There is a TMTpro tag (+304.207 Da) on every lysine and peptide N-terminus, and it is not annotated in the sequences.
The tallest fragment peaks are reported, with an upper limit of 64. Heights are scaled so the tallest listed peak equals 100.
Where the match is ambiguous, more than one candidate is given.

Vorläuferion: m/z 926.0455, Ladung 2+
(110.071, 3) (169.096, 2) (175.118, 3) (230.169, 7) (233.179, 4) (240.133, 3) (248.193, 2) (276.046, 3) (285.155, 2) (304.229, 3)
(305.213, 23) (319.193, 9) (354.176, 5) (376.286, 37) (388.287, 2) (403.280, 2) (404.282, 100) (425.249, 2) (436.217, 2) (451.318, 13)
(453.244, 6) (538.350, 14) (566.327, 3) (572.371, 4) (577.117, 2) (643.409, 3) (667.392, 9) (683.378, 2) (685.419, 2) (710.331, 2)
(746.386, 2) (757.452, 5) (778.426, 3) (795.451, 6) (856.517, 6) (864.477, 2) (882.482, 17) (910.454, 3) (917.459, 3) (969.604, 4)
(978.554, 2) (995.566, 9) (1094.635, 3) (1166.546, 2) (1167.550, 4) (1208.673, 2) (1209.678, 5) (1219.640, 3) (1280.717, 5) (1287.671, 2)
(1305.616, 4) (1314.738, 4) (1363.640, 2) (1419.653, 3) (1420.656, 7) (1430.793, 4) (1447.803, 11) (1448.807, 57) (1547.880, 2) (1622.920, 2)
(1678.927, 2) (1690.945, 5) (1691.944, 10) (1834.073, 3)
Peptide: VPAANVLSQESK [0.99]
PTMs: only the fixed ones
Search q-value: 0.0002
Source protein: Isovaleryl-CoA dehydrogenase, mitochondrial (Ivd, Q9JHI5)
Neutral mass: 1850.076 Da
Residues whose order the peaks leave open: P2-A3
Annotated peaks:
mz,ion
169.096,int. PA
240.133,int. PAA
285.155,int. ANV
305.213,tag ion
354.176,int. PAAN
376.286,a1
404.282,b1
451.318,y1
453.244,int. PAANV
538.350,y2
566.327,int. PAANVL
572.371,b3
643.409,b4
667.392,y3
757.452,b5
778.426,y4-NH3
795.451,y4
856.517,b6
864.477,y5-H2O
882.482,y5
969.604,b7
995.566,y6
1094.635,y7
1208.673,y8
1447.803,y11

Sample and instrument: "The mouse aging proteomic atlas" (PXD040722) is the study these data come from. Biological source: Mus musculus. The sample: strain: C57BL/6J; genotype: wild type; mixed in run: ages 6, 15, 24 and 30 months. The proteins had been digested by trypsin. Data acquired on Orbitrap Fusion Lumos.